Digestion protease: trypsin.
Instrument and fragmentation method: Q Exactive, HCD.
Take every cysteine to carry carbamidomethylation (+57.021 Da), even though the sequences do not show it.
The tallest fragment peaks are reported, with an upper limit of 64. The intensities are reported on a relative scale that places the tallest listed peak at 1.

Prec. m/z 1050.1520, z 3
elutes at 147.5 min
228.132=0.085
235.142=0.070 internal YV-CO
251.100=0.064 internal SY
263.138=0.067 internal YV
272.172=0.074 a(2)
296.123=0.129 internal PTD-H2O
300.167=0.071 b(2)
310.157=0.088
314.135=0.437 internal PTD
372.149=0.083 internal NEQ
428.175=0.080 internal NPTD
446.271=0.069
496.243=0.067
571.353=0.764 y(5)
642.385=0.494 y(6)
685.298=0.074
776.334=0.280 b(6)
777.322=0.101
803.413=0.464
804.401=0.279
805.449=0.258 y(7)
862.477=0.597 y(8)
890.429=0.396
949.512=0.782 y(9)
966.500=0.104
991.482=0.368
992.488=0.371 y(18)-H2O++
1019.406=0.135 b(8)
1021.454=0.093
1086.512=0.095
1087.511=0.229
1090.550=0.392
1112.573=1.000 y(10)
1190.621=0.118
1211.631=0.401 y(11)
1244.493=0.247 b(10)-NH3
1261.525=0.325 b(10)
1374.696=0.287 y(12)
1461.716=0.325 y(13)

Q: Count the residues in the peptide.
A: 27 residues in total.

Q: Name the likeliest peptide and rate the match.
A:
* LWM(ox)DDVNEQNPTDISYVYSGYAPLSVR [firm]

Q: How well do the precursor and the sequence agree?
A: The computed m/z is 1050.1571; the error is therefore -4.9 ppm.